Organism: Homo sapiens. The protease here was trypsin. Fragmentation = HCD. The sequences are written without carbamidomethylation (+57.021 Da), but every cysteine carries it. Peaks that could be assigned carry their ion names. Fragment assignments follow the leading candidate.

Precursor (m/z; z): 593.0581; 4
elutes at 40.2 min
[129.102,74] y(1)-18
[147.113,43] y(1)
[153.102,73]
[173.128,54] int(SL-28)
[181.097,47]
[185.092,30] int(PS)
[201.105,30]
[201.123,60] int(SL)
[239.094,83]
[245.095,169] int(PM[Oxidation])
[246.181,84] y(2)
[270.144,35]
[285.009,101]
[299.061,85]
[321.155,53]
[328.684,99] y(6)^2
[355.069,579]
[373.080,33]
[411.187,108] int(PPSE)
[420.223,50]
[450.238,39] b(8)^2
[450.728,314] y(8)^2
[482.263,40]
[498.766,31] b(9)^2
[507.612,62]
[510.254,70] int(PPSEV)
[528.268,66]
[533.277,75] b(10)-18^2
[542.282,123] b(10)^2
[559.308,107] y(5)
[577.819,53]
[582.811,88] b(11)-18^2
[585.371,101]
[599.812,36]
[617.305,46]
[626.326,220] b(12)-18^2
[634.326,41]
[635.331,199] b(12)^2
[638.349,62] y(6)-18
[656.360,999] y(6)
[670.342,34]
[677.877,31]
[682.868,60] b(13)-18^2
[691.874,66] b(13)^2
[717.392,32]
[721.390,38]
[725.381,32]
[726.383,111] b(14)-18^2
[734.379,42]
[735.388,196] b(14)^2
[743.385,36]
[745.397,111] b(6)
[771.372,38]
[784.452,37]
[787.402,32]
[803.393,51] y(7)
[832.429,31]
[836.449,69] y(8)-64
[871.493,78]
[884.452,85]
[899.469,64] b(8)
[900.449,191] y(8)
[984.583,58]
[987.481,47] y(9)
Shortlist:
#1 KYRPEAPGPSVSLSPM[Oxidation]PPSEVK	99%
Modifications: oxidation on M16
Chemical formula: C105H169N27O33S
Share of listed intensity explained: 64%
Bonds covered: 12 of 21
Protein's organism: Homo sapiens
Precursor neutral mass: 2368.203 Da
Order not shown by the fragments: K1-A6, P7-G8, V11-S12, P18-E20